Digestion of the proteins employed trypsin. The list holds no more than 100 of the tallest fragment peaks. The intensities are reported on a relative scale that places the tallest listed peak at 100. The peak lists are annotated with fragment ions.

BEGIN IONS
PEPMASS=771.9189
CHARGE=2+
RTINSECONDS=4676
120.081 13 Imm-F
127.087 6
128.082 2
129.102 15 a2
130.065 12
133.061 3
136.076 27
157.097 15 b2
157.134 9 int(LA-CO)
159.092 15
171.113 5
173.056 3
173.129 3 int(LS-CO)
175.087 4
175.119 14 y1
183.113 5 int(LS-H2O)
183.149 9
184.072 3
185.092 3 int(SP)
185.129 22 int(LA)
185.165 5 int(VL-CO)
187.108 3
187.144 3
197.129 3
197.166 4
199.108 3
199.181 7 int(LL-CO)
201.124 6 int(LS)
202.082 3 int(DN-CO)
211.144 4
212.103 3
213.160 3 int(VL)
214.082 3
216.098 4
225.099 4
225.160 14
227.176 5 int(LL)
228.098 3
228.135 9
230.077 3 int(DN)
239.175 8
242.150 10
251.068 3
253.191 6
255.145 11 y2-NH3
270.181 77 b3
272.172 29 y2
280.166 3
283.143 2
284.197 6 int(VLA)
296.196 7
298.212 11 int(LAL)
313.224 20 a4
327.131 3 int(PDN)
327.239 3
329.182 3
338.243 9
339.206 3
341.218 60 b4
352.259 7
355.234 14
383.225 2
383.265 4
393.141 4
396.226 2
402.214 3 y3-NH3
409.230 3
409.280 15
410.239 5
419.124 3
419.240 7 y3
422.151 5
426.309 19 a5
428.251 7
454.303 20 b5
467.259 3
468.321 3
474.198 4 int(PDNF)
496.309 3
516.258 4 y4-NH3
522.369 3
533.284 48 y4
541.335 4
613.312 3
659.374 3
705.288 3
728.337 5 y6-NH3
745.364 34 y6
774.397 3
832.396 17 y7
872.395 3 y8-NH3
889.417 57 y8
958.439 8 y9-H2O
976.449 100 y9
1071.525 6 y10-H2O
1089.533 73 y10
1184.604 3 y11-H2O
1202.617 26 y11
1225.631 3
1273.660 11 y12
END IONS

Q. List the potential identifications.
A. GVLALLSGSPDNFPR
Confidence: 99%

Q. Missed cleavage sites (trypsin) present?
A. None were missed.